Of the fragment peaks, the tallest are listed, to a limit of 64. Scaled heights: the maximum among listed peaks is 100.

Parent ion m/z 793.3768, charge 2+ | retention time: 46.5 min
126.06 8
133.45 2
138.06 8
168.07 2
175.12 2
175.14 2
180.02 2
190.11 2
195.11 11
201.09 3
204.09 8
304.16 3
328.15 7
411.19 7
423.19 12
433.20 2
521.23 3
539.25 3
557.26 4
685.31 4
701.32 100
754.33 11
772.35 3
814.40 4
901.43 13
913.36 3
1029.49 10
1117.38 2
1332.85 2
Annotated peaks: 175.12 = y1; 195.11 = b2-18; 304.16 = y2; 328.15 = b3; 411.19 = b4-18; 433.20 = y3; 539.25 = b5-18; 557.26 = b5; 685.31 = b6; 701.32 = y6; 754.33 = b7-18; 772.35 = b7; 814.40 = y7; 901.43 = y8; 1029.49 = y9
Leading candidate: [Acetyl]-LGDTQQSIPGNEER, probability 0.99
Mods: acetylation on the N-terminus
Source protein: E3 ubiquitin-protein ligase TRIM21 (TRIM21, P19474)
Residues whose order the peaks leave open: L1-D3, T4-Q5, P9-N11

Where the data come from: The sample comes from Homo sapiens. The study compares tyrosine phosphorylation signaling triggered by the related cytokines IL-2 and IL-15 in leukemic CD4+ T-cells. Triple SILAC-labelled Kit225 cells were left unstimulated, or stimulated with IL-2 or IL-15 for 5 min, then combined 1:1:1. Phosphotyrosine proteins were immunoprecipitated and gel-fractionated, with or without TiO2 phosphopeptide enrichment, in two biological replicates. Recorded for this sample: strain: Kit225; material: T-cells; silac mix: unstimulated (light), IL-2 5 min (medium), IL-15 5 min (heavy); method: triple SILAC, Q Exactive; extract: phosphotyrosine immunoprecipitation. Proteins were digested with trypsin. Fragmentation technique: HCD.